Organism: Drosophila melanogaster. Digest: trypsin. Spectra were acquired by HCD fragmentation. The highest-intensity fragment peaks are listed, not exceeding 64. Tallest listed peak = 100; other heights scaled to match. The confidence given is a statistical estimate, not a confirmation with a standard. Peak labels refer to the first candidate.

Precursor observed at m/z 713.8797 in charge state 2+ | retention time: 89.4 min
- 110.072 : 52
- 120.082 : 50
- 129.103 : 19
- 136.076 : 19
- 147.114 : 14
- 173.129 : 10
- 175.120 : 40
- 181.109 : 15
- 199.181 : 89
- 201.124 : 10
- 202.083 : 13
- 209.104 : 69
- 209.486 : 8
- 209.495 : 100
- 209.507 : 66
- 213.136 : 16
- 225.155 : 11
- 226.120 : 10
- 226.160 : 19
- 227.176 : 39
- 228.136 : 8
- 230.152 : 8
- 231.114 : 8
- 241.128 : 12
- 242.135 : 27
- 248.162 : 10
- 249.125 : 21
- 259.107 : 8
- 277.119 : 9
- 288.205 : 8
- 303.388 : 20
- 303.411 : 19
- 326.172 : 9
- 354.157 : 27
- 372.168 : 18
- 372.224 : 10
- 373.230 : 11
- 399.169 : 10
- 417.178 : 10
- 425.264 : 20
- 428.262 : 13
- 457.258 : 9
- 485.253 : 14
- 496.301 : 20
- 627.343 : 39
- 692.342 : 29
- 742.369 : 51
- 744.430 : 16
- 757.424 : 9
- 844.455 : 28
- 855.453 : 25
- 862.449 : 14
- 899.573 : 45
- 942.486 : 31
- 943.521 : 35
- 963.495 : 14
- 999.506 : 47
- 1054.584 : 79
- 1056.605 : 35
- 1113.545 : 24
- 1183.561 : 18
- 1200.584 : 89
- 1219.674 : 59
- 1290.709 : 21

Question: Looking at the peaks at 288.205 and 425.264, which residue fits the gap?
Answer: The peaks are 137.059 apart, matching histidine (H) with residue mass 137.059.

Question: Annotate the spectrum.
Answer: 199.181 (a2) | 1200.584 (y11) | 110.072 (imm(H)) | 742.369 (y6) | 999.506 (y9) | 175.120 (y1) | 627.343 (y5) | 227.176 (b2) | 942.486 (y8) | 855.453 (y7) | 1113.545 (y10) | 425.264 (y3) | 496.301 (y4) | 1183.561 (y11-NH3) | 259.107 (internal SNG) | 288.205 (y2)

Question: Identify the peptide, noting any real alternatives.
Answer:
- ILSNGSIDMAHLR: 0.99

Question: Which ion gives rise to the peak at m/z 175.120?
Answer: Identity of m/z 175.120: y1 - the last residue (R), charge 1+.

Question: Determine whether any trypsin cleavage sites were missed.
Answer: No, none.